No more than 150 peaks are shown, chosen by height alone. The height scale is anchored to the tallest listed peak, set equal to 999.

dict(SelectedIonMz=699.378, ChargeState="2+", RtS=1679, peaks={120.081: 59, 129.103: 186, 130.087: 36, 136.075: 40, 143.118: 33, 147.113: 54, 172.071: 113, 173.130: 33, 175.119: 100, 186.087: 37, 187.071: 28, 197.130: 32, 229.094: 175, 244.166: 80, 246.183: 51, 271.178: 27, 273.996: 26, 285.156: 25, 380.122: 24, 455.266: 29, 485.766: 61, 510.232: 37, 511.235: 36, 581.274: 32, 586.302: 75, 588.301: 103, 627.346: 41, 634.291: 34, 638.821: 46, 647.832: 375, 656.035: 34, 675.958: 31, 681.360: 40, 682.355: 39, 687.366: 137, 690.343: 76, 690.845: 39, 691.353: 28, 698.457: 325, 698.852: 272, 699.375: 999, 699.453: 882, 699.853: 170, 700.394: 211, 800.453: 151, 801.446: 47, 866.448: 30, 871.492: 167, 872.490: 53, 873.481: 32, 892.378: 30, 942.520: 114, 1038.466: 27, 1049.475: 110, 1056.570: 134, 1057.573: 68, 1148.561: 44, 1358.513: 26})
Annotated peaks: 147.11: y1 +K | 244.17: y2 +P | 588.30: y6 | 687.37: y7 +V | 800.45: y8 +I | 871.49: y9 +A | 942.52: y10 +A | 1056.57: y11 +N | 172.07: b2 +NG | 229.09: b3 +G | 129.10: y1-H2O | 130.09: y1-NH3 | 510.23: b6-NH3 | 581.27: b7-NH3 | 699.38: precursor^2 | 186.09: NA internal | 187.07: GQ[Deamidated] internal | 285.16: GLN internal | 872.49: y9+i | 1057.57: y11+i
Suggested sequence: NGGLNAAIVGQ[Deamidated]SAPK
Match probability: 0.85
Chemical formula: C59H100N18O21; Theoretical neutral mass: 1396.7310 Da; Intensity explained: 43%; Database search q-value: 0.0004; Precursor neutral mass: 1396.741 Da

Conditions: The peptides result from digestion with trypsin. Tandem mass spectra were obtained on LTQ Orbitrap Elite by means of HCD fragmentation.